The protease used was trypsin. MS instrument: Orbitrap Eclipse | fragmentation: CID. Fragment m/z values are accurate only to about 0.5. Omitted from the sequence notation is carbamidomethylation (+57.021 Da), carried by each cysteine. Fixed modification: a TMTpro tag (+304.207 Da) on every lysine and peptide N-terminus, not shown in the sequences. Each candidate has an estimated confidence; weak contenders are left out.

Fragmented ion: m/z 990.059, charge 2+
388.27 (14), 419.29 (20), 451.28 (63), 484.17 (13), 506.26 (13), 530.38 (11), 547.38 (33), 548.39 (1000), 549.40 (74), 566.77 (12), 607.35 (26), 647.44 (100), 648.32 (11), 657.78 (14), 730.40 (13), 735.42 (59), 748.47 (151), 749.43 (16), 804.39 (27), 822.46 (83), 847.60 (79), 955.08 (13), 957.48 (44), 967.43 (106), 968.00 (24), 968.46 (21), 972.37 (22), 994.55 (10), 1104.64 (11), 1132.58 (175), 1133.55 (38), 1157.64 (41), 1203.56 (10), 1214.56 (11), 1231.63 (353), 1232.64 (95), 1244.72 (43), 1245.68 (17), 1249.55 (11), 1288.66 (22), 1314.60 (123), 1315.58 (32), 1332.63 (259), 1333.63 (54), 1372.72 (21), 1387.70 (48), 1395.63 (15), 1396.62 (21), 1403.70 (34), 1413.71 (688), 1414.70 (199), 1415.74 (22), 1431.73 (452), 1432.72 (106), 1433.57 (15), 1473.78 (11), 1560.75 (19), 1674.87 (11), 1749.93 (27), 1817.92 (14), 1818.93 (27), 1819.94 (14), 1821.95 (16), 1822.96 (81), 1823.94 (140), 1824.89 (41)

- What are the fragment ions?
  548.39 (y2+) | 1413.71 (b10-H2O+) | 1431.73 (b10+) | 1231.63 (b8+) | 1332.63 (b9+) | 1132.58 (b7+) | 748.47 (y4+) | 1314.60 (b9-H2O+) | 1432.72 (b10+ M+1) | 967.43 (b6-H2O+) | 647.44 (y3+) | 1232.64 (b8+ M+1) | 822.46 (b5+) | 847.60 (y5+) | 549.40 (y2+ M+1) | 451.28 (y1+) | 735.42 (b4+) | 1333.63 (b9+ M+1) | 957.48 (a6+) | 1244.72 (y8+) | 1157.64 (y7+) | 1133.55 (b7+ M+1) | 1403.70 (a10+) | 804.39 (b5-H2O+) | 607.35 (b3+) | 1372.72 (y9+) | 419.29 (b1+) | 1245.68 (y8+ M+1) | 749.43 (y4+ M+1) | 506.26 (b2+) | 1214.56 (b8-NH3+) | 648.32 (y3+ M+1) | 530.38 (y2-H2O+)

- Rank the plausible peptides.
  {"NSTQSYFVTVPK": "99%"}

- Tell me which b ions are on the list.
  b1, b2, b3, b4, b5, b7, b8, b9 and b10.

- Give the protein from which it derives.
  Outer membrane stress sensor protease DegS (KY5_2774, A0A291Q840), residues 787 to 798.

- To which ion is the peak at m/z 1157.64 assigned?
  The ion at m/z 1157.64 is y7+, corresponding to the last 7 residues (YFVTVPK), charge 1+.